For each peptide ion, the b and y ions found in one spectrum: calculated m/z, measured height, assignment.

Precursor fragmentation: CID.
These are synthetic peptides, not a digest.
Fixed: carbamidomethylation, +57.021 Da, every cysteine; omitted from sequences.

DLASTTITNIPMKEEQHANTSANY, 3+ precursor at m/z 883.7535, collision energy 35
296.124 50 y2
300.155 50 b3
367.161 20 y3
387.187 30 b4
454.193 20 y4
488.235 20 b5
555.241 40 y5
589.283 40 b6
632.265 10 y11^2
669.284 20 y6
693.869 20 b13^2
696.313 20 y12^2
702.367 80 b7
740.321 20 y7
758.390 10 b14^2
761.833 20 y13^2
803.415 50 b8
810.360 310 y14^2
822.911 50 b15^2
866.902 100 y15^2
917.457 20 b9
923.923 120 y16^2
955.470 30 b17^2
974.447 609 y17^2
990.988 100 b18^2
1005.438 20 y9
1030.542 310 b10
1048.010 200 b19^2
1081.513 410 y19^2
1098.534 270 b20^2
1132.037 320 y20^2
1134.481 20 y10
1142.050 220 b21^2
1175.553 559 y21^2
1177.568 889 b22^2
1211.071 450 y22^2
1234.590 999 b23^2

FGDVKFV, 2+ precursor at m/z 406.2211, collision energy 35
118.086 40 y1
205.097 509 b2
265.155 230 y2
304.176 10 y5^2
320.124 330 b3
347.682 130 b6^2
393.250 310 y3
419.193 180 b4
492.318 340 y4
547.287 160 b5
607.345 999 y5
664.366 789 y6
694.356 470 b6

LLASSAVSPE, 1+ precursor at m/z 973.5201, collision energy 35
332.145 24 y3
385.245 36 b4
472.277 24 b5
502.251 24 y5
543.314 180 b6
589.283 36 y6
642.382 650 b7
676.315 60 y7
729.414 999 b8
747.352 84 y8
826.467 325 b9
860.436 36 y9

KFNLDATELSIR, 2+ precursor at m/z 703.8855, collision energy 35
276.171 108 b2
288.203 60 y2
345.184 108 b6^2
359.708 12 y6^2
375.235 193 y3
390.214 48 b3
395.227 12 y7^2
460.230 24 b8^2
488.319 385 y4
503.298 120 b4
516.772 24 b9^2
560.288 24 b10^2
566.304 12 y10^2
616.830 48 b11^2
617.362 217 y5
618.325 481 b5
639.838 36 y11^2
689.362 108 b6
718.409 289 y6
789.446 734 y7
790.409 999 b7
904.473 698 y8
919.452 84 b8
1017.557 229 y9
1032.536 36 b9
1119.568 24 b10
1131.600 301 y10
1232.652 12 b11
1278.669 120 y11

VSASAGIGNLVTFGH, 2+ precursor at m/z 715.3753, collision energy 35
213.098 30 y2
258.145 20 b3
345.177 30 b4
360.167 60 y3
416.214 80 b5
461.214 260 y4
473.235 40 b6
479.261 30 y9^2
507.772 40 y10^2
543.291 40 y11^2
560.283 200 y5
586.320 200 b7
586.807 80 y12^2
622.325 170 y13^2
643.341 90 b8
665.841 80 y14^2
673.367 110 y6
757.384 40 b9
787.410 150 y7
844.431 999 y8
870.468 90 b10
957.515 160 y9
969.536 130 b11
1014.537 569 y10
1070.584 50 b12
1085.574 200 y11
1172.606 120 y12
1217.652 20 b13
1243.643 30 y13
1274.674 70 b14